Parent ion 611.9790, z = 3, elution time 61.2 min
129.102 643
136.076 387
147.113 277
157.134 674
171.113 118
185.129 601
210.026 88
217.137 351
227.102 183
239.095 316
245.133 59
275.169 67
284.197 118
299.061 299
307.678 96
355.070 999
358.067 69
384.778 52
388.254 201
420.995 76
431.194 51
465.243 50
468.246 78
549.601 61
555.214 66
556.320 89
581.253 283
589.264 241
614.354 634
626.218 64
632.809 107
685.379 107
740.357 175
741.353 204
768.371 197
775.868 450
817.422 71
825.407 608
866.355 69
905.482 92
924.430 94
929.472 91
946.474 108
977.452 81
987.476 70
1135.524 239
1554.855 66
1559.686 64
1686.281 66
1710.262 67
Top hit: ALVASEKGDDYAPELQK
Confidence in the match: 0.99
Formula: C80H128N20O29
Theoretical neutral mass: 1832.9156 Da
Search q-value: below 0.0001
From protein: UV excision repair protein RAD23 (rad-23, Q23451)
Species: Caenorhabditis elegans
Precursor neutral mass: 1832.915 Da
Peak assignments:
| m/z | ion |
|---|---|
| 129.10 | y1-H2O+ |
| 136.08 | Y immonium |
| 147.11 | y1+ |
| 157.13 | a2+ |
| 171.11 | VA internal |
| 185.13 | b2+ |
| 227.10 | PE internal |
| 275.17 | y2+ |
| 284.20 | b3+ |
| 307.68 | y5++ |
| 388.25 | y3+ |
| 468.25 | PELQ internal |
| 614.35 | y5+ |
| 685.38 | y6+ |
| 740.36 | y13++ |
| 775.87 | y14++ |
| 825.41 | y15++ |
| 1135.52 | y10+ |

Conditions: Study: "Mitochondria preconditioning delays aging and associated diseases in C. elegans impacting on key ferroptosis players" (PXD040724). The sample originates from Caenorhabditis elegans. The study asks whether mild iron depletion, through frataxin silencing or the iron chelator bipyridine, protects C. elegans against hypoxia-, age- and proteotoxicity-induced neuromuscular decline, possibly by counteracting ferroptosis. Proteomics of worm lysates was used to examine the mechanism. The sample: material: whole worms; extract: tryptic digest of worm lysate. Digested with trypsin. Instrument for these spectra: Q Exactive.